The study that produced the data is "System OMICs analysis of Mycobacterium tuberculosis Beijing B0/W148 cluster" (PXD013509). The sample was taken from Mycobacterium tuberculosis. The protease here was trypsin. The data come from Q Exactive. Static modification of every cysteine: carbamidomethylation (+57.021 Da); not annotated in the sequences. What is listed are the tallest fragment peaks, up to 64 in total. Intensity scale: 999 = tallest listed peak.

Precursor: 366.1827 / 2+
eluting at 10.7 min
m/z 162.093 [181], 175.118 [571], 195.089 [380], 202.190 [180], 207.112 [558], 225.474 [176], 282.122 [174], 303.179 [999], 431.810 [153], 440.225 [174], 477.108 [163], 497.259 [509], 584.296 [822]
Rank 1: FSGHGAR
Conf.: high, 99%
Modified residues: none
Calculated mass: 730.3511 Da
Mass error: -0.3 ppm
Matched intensity: 80%
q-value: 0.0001
Precursor neutral mass: 730.351 Da
Order not fixed by the main ion series: G3-H4, G5-A6
Peaks accounted for: 303.179 is y3+; 584.296 is y6+; 175.118 is y1+; 207.112 is a2+; 497.259 is y5+; 195.089 is int. GH; 282.122 is int. SGH